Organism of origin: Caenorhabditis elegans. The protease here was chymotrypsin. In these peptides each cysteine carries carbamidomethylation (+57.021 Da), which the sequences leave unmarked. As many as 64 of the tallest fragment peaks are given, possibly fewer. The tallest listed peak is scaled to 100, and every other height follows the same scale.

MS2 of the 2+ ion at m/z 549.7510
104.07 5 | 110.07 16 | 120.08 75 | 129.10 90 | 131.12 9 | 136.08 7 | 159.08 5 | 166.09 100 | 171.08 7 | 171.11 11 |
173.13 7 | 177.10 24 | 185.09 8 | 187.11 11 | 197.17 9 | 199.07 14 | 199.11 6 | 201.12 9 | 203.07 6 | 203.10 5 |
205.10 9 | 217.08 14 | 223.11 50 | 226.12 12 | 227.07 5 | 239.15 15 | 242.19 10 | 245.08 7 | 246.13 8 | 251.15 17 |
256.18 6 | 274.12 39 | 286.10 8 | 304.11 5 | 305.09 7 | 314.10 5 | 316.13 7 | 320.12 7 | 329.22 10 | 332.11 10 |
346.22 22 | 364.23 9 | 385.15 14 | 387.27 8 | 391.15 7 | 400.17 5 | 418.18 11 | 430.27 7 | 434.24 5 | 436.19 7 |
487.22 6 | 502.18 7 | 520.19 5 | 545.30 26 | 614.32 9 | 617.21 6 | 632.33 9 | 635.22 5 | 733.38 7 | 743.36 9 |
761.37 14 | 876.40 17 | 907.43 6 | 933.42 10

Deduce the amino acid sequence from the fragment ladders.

The precursor sits at m/z 549.7510 with charge 2+, so the neutral mass is 1097.487 Da.

The b series is read from the N-terminus and starts from a proton (1.007):
b2 242.19: +241.18 = possibly K + L/I (order not shown)
b3 329.22: +87.03 = S
b4 430.27: +101.05 = T
b5 545.30: +115.03 = D
b6 632.33: +87.03 = S
b7 761.37: +129.04 = E
b8 876.40: +115.03 = D
b9 933.42: +57.02 = G
From: last b ion; to: whole peptide (MH+ - H2O); difference: 147.06 = F

These steps get as far as {241.18}STDSEDGF, leaving the gaps open.

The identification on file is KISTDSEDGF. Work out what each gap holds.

The gap of 241.18 is KI, calculated 241.179.
Total: 1097.488 Da calculated, 1097.487 Da from the precursor.

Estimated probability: 99%
What each peak is:
  120.08 imm F
  166.09 y1
  205.10 y2-H2O
  223.11 y2
  242.19 b2
  286.10 internal STD-H2O
  304.11 internal STD
  314.10 internal DSE-H2O
  320.12 y3-H2O
  329.22 b3
  332.11 internal DSE
  391.15 internal STDS
  430.27 b4
  545.30 b5
  614.32 b6-H2O
  632.33 b6
  733.38 a7
  743.36 b7-H2O
  761.37 b7
  876.40 b8
  933.42 b9